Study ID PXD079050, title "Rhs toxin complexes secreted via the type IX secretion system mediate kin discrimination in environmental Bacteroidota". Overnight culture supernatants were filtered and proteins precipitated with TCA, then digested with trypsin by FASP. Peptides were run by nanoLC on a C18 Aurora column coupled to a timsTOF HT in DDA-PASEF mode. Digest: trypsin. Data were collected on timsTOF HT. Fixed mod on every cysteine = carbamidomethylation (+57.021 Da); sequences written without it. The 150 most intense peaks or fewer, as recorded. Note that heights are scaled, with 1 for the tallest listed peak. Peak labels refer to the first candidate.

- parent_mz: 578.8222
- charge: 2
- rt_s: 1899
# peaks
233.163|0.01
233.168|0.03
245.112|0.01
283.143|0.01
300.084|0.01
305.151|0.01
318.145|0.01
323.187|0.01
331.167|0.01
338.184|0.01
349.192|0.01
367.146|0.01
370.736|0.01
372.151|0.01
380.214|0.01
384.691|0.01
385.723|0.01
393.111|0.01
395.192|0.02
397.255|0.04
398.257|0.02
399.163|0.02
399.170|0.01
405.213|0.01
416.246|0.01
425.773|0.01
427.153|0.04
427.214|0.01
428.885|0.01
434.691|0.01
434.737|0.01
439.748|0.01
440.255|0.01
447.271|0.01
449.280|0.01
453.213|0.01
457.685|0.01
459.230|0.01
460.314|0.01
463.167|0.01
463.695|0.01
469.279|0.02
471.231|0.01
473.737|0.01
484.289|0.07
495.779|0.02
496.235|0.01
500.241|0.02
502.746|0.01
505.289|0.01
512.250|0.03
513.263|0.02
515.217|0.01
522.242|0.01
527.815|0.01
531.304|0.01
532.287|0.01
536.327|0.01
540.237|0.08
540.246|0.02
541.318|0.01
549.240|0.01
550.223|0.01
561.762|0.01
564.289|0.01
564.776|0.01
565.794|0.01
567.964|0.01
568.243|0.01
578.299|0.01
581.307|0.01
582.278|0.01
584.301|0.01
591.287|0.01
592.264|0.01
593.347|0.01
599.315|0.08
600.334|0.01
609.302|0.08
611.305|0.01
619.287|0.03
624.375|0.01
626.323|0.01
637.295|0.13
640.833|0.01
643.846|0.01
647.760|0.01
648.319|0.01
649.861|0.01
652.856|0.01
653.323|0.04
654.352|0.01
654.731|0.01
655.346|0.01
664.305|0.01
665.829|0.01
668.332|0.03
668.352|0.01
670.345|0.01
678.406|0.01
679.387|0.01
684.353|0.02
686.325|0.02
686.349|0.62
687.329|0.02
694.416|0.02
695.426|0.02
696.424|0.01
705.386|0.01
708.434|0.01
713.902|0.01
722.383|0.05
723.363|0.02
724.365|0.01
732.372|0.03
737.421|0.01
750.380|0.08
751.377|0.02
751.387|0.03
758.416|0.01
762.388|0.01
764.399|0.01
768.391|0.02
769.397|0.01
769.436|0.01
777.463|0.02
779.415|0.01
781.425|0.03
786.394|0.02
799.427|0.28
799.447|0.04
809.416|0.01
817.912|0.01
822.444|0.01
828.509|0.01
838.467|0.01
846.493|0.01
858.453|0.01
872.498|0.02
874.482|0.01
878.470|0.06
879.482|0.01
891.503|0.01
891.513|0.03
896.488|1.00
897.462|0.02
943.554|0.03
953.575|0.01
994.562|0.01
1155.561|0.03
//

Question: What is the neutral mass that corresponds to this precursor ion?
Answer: M = (m/z − 1.00728) × 2 = 1155.630 Da.

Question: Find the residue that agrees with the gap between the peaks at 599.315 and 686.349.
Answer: Spacing 87.034 -> serine (S), residue mass 87.032.

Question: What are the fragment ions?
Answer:
233.168,a2
338.184,int(SHL)
397.255,y3
398.257,y3 13C
453.213,int(DSHL)
484.289,y4
505.289,y9 2+
581.307,y5-H2O
599.315,y5
637.295,int(PLSDSH)
655.346,b6-H2O
668.332,y6-H2O
686.349,y6
781.425,y7-H2O
799.427,y7
878.470,y8-H2O
896.488,y8

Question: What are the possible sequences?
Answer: FIPLSDSHLK
Certainty: almost certain, 99%
Not ruled out: n/a

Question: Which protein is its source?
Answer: Aerolysin family beta-barrel pore-forming toxin (D1632_11525, A0A3M7L8C0), residues 67 to 76; it is shared, with other genes numbering 1.

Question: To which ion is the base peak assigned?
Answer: m/z 896.488: y8, the last 8 residues (PLSDSHLK), charge 1+.

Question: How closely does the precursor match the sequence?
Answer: We calculate m/z 578.8217, so the error is +0.9 ppm.

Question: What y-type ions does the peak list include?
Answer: y3, y4, y5, y6, y7, y8 and y9.